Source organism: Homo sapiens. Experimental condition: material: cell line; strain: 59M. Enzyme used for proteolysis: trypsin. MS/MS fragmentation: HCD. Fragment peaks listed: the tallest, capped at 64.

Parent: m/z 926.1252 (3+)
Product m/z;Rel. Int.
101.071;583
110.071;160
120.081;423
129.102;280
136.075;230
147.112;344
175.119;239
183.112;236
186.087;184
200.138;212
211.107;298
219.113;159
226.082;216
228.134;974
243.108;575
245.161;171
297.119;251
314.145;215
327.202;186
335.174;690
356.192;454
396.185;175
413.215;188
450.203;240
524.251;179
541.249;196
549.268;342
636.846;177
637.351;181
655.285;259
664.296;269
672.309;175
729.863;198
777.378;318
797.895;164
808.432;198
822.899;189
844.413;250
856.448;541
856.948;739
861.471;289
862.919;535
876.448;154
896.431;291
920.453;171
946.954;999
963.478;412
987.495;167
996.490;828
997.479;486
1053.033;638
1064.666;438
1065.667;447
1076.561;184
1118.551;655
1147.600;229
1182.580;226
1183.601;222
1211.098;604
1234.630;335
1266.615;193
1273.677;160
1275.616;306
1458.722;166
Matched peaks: 946.95 = y18^2, 228.13 = b2, 996.49 = y19^2, 335.17 = y3, 1118.55 = y21^2, 1053.03 = y20^2, 1211.10 = y23^2, 101.07 = imm Q, 243.11 = int NQ, 356.19 = b3, 120.08 = imm F, 963.48 = y9, 147.11 = y1, 549.27 = y5, 1234.63 = y12, 777.38 = y7, 211.11 = b2-NH3, 896.43 = y17^2, 129.10 = y1-H2O, 664.30 = y6, 655.29 = b6-NH3, 450.20 = y4, 1147.60 = y11, 1182.58 = y22^2, 314.15 = int QGQ, 200.14 = a2, 729.86 = y14^2, 1266.62 = y24-NH3^2, 822.90 = y16^2, 413.22 = b4, 1076.56 = y10, 186.09 = int QG, 524.25 = b5-NH3, 672.31 = b6, 396.19 = b4-NH3, 920.45 = prec-NH3^3, 1458.72 = y14, 110.07 = imm H, 219.11 = int FA, 876.45 = y8
Sequences that fit:
#1 INQGQMLVTFADSHSALSVLDVDGMK 99%
Mods: none; Calculated monoisotopic mass: 2775.3572 Da; Cleavages seen: 21 of 25; Protein match: Synaptojanin-2 (SYNJ2, O15056); Location: 930-955; Species: Homo sapiens; Neutral mass: 2775.354 Da